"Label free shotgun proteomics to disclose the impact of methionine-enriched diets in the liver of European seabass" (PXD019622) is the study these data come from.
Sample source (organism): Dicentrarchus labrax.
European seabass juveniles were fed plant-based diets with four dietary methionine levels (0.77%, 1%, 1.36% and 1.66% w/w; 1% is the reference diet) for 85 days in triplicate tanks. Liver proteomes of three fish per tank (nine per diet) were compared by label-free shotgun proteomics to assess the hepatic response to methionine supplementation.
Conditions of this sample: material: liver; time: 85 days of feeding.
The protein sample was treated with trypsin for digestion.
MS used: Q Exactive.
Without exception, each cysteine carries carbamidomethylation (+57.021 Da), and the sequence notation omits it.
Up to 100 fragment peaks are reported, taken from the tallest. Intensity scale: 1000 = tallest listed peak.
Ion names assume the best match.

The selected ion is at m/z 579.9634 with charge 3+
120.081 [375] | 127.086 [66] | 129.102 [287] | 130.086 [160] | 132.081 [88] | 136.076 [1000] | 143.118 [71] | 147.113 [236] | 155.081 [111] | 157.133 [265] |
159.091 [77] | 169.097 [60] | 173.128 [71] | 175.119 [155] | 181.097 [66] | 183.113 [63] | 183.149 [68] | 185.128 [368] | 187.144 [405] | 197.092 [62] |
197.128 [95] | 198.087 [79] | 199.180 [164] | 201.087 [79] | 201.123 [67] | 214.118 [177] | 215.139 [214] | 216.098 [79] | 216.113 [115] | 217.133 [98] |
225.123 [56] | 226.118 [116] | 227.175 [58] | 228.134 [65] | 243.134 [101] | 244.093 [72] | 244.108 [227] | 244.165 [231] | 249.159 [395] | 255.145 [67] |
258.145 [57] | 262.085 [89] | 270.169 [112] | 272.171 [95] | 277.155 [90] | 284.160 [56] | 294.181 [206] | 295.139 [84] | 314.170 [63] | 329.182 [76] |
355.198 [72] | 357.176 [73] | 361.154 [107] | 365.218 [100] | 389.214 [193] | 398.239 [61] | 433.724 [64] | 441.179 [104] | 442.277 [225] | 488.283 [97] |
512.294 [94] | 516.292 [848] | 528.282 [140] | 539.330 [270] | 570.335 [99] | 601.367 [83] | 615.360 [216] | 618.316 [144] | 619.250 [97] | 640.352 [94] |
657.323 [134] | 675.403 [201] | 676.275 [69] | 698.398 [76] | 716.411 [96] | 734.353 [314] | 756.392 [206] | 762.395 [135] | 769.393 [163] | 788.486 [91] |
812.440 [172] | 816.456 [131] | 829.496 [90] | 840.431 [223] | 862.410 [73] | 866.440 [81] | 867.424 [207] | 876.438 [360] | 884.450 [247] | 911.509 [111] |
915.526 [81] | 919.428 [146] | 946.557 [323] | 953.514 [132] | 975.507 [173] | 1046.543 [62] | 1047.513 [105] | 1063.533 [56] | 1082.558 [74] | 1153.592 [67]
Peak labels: 840.431 y7, 214.118 b2, 769.393 y6, 175.119 y1, 953.514 y8, 640.352 y5, 512.294 y4, 1082.558 y9, 1153.592 y10, 197.092 b2-17
Peptide candidates:
#1 VNELEAELAEQSHLR [0.90]
PTMs: none | Molecular formula: C73H120N22O27 | Theoretical neutral mass: 1736.8693 Da | Mass error: -0.5 ppm | Explained intensity: 8% | Bonds covered: 9 of 14 | Measured neutral mass: 1736.868 Da | Order not fixed by the main ion series: V1-N2, E3-E5, S12-L14